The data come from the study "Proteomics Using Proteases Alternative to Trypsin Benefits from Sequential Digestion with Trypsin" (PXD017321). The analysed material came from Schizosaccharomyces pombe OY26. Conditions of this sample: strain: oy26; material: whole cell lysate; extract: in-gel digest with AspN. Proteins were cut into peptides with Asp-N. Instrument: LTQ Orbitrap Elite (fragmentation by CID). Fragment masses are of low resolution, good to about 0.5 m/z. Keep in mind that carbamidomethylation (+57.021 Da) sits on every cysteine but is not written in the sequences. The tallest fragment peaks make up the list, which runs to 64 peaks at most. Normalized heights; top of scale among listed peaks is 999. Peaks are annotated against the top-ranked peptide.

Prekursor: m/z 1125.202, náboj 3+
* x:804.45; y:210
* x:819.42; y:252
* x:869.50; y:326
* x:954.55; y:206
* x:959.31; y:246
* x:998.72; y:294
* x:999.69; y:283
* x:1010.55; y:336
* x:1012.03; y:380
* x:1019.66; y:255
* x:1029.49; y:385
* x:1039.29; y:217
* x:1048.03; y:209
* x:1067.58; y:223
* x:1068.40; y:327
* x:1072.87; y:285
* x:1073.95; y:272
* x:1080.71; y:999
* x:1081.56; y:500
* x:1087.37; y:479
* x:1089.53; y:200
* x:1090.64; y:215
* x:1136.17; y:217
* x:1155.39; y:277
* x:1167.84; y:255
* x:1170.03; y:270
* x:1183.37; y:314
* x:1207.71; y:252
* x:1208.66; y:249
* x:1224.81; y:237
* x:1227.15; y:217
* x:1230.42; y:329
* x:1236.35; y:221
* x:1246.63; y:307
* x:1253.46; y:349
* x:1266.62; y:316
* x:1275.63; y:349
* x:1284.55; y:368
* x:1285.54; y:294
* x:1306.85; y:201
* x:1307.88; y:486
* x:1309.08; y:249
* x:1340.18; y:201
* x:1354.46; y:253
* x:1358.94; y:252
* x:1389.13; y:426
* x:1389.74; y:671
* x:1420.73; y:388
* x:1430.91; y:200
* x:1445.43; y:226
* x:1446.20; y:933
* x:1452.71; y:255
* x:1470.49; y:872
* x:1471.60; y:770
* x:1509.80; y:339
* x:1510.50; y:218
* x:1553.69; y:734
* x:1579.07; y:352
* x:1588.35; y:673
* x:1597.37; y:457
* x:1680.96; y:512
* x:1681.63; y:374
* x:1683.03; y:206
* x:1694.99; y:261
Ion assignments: 954.55 y8, 1067.58 y9 +L, 1253.46 y11 +SV, 1354.46 y12 +T, 869.50 b8, 1029.49 b9 +C, 1183.37 b11 +GP, 1284.55 b12 +T, 1470.49 b13 +W, 1010.55 b18^2+, 1389.13 b25^2+, 1509.80 b27^2+ +IQ, 1553.69 b28^2+ +S, 1452.71 b13-18, 1285.54 b12 13C, 1471.60 b13 13C
First choice: DEGGSFYLCGPTWPLPEITSVLEEVIQSSY
Certainty: 0.90
Lower-ranked matches: none
Calculated monoisotopic mass: 3372.5748 Da; Intensity explained: 29%; Source protein: Probable sulfite reductase [NADPH] flavoprotein component (SPCC584.01c, Q09878); Observed mass: 3372.584 Da; Order not fixed by the main ion series: D1-L8, G10-P11, P14-I18, S20-V21, E23-V25, I26-Q27, S29-Y30